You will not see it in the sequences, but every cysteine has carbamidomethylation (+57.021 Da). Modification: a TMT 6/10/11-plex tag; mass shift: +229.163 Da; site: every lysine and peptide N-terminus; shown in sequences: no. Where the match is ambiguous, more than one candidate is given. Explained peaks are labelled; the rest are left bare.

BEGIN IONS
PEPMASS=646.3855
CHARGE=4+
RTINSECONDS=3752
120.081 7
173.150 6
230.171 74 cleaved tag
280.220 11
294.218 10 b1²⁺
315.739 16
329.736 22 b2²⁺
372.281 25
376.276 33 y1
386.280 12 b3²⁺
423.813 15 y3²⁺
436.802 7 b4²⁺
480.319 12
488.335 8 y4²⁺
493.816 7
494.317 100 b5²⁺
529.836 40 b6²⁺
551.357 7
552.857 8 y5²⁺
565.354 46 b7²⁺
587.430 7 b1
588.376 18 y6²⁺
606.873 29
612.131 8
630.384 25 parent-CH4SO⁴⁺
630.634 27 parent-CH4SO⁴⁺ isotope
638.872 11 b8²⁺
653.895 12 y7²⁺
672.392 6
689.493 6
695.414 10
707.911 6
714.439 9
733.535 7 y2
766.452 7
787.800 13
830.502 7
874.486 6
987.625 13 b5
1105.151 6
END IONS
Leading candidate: KAITDAAM(ox)MAEELKK
Certainty: 0.98
Modified residues: oxidation on M8 | Formula: C102[13C]16H204N22[15N]4O32S2 | Error: +5.2 ppm | Matched intensity: 71% | Precursor neutral mass: 2581.513 Da

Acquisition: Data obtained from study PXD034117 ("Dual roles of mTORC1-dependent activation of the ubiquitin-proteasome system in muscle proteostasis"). Organism: Mus musculus. Experimental condition: material: skeletal muscle. The peptides come from proteins digested with trypsin. The instrument in this experiment was Q Exactive HF.